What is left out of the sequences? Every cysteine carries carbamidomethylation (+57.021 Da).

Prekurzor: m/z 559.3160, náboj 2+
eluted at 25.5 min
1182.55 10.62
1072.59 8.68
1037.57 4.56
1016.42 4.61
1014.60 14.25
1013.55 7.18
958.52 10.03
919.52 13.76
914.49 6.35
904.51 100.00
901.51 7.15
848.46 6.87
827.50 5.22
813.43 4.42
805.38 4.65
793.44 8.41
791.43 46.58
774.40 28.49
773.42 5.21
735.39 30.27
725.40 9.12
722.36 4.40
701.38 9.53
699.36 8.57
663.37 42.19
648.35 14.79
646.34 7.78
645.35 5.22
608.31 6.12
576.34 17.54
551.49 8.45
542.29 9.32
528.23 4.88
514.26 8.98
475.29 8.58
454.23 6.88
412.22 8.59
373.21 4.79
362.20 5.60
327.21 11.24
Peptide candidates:
* NVLQSTLTNK, near certain, 99%
Chemical formula: C47H84N14O17
Monoisotopic mass: 1116.6139 Da
Mass error: +3.2 ppm
Matched intensity: 54%
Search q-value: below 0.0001
From protein: CarboxypepD_reg-like domain-containing protein (SAMN05444388_102348, A0A1M5J1J0)
Position in protein: 149-158
Measured neutral mass: 1116.617 Da
What each peak is:
- 904.51: y8
- 791.43: y7
- 663.37: y6
- 774.40: y7-NH3
- 576.34: y5
- 327.21: b3
- 542.29: b5
- 475.29: y4
- 646.34: y6-NH3
- 362.20: y3
- 645.35: y6-H2O
- 773.42: y7-H2O

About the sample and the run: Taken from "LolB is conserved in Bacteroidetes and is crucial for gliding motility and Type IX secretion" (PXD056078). Source species: Flavobacterium johnsoniae. The protease here was trypsin. Instrument = timsTOF Pro.